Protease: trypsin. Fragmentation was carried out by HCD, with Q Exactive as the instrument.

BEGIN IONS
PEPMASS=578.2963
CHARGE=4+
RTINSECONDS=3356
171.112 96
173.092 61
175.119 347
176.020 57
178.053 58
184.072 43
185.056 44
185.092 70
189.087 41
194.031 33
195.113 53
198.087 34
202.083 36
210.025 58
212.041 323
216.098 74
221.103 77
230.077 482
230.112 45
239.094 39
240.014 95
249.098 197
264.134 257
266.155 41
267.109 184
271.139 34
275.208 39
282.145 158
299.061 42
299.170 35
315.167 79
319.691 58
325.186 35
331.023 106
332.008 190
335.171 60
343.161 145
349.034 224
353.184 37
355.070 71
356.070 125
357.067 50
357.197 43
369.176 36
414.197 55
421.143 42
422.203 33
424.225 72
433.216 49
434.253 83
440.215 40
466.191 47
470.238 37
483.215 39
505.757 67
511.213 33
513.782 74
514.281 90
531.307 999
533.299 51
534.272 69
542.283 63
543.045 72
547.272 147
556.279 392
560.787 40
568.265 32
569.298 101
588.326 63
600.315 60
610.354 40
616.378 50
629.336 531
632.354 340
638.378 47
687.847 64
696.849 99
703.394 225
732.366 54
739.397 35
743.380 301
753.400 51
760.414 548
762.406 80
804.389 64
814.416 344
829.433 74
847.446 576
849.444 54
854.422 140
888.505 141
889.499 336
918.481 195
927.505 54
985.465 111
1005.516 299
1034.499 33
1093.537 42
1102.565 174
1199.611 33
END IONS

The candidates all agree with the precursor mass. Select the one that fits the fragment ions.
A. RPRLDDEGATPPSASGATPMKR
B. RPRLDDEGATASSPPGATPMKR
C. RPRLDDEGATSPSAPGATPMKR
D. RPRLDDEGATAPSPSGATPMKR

A: RPRLDDEGATPPSASGATPMKR. Number of matched b and y ions: 23 for A, 16 for B, 16 for C and 19 for D.

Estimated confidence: 0.99
Fragment ions:
m/z 173.092: internal-AT
m/z 175.119: y1
m/z 185.092: internal-PS
m/z 195.113: internal-PP
m/z 198.087: internal-ASG-18
m/z 216.098: internal-ASG
m/z 230.112: internal-GAT
m/z 264.134: internal-PPS-18
m/z 266.155: y4(2+)
m/z 282.145: internal-PPS
m/z 319.691: b5(2+)
m/z 343.161: internal-PSAS
m/z 353.184: internal-PPSA
m/z 357.197: internal-PMK
m/z 424.225: y8(2+)
m/z 433.216: b7-17(2+)
m/z 434.253: y3
m/z 440.215: internal-PPSAS
m/z 470.238: b8(2+)
m/z 505.757: b9(2+)
m/z 514.281: y4-17
m/z 531.307: y4
m/z 547.272: b10-18(2+)
m/z 556.279: b10(2+)
m/z 600.315: y12(2+)
m/z 632.354: y5
m/z 638.378: b5
m/z 687.847: b13-18(2+)
m/z 696.849: b13(2+)
m/z 703.394: y6
m/z 732.366: b14(2+)
m/z 743.380: y7-17
m/z 753.400: b6
m/z 760.414: y7
m/z 804.389: b16(2+)
m/z 829.433: y8-18
m/z 847.446: y8
m/z 918.481: y9
m/z 1005.516: y10
m/z 1093.537: b10-18
m/z 1102.565: y11
m/z 1199.611: y12